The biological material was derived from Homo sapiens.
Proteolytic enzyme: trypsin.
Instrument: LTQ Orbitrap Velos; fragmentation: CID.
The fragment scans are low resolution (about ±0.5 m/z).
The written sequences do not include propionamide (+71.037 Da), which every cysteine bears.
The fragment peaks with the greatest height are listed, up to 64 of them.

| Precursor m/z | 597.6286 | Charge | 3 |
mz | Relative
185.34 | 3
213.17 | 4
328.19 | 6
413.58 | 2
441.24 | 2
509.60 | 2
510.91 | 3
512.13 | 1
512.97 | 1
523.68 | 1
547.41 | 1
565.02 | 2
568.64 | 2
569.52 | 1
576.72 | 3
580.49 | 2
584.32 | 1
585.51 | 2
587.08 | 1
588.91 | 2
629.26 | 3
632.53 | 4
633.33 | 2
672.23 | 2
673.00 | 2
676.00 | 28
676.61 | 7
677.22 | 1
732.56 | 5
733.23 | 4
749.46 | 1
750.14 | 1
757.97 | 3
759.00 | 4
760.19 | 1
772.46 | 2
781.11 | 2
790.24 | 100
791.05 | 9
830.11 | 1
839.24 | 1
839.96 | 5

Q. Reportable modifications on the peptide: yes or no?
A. Yes, record oxidation on M14.

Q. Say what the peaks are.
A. 510.91: y8++ | 632.53: y10++ | 676.00: y11++ | 732.56: y12++ | 790.24: y13++ | 213.17: b2+ | 328.19: b3+ | 441.24: b4+

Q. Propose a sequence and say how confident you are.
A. LVDISQDNALRDEM(ox)R
Assignment confidence: confident

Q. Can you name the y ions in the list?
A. y8, y10, y11, y12 and y13.

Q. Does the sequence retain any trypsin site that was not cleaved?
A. The missed-cleavage count is 1, with no cut after R11.